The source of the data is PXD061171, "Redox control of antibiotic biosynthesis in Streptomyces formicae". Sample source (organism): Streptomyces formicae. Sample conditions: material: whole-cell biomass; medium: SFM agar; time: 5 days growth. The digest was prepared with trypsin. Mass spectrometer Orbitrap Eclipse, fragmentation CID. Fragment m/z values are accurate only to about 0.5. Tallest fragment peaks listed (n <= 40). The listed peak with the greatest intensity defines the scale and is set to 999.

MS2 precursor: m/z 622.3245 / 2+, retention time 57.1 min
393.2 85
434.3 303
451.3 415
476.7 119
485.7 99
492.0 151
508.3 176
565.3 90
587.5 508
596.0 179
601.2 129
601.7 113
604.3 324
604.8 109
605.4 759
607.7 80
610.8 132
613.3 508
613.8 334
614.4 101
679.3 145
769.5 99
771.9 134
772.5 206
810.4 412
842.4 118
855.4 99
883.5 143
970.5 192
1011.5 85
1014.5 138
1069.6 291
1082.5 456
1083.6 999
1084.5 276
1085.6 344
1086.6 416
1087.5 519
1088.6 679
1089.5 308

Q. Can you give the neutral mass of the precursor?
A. A neutral mass of 1242.634 Da follows from (m/z − 1.00728) × 2.

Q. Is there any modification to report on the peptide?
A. Yes, it has a TMTpro tag on the N-terminus.

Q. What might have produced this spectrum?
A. [TMTpro]-EMGFNSVR
Est. probability: 99%
Next best: none close

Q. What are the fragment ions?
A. {"b(1)": 434.3, "b(2)": 565.3, "b(3)-H2O": 604.3, "p-H2O 2+": 613.3, "y(6)": 679.3, "b(4)": 769.5, "y(7)": 810.4, "b(5)": 883.5, "b(6)": 970.5, "b(7)": 1069.6}